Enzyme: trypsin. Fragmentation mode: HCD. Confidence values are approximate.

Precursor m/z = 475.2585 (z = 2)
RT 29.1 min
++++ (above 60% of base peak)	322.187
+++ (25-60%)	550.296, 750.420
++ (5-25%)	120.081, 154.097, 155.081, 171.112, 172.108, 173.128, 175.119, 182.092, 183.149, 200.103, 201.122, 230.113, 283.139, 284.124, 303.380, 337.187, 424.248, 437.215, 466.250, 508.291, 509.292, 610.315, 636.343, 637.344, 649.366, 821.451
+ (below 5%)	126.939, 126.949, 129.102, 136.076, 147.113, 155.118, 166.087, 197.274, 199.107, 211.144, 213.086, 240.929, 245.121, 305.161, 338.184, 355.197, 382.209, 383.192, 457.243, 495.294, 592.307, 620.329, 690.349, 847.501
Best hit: QATVIDFR 0.99
Modified residues: none
Calculated mass: 948.5029 Da
Cleavages seen: 7 of 7
Order taken from the database: none
Peaks accounted for: [(120.081, "F immonium"), (172.108, "a2"), (173.128, "TV-CO internal"), (175.119, "y1"), (182.092, "b2-H2O"), (200.103, "b2"), (201.122, "TV internal"), (283.139, "b3-H2O"), (284.124, "b3-NH3"), (305.161, "y2-NH3"), (322.187, "y2"), (382.209, "b4-H2O"), (383.192, "b4-NH3"), (437.215, "y3"), (466.250, "prec-H2O^2+"), (495.294, "b5-H2O"), (550.296, "y4"), (610.315, "b6-H2O"), (649.366, "y5"), (750.420, "y6"), (821.451, "y7")]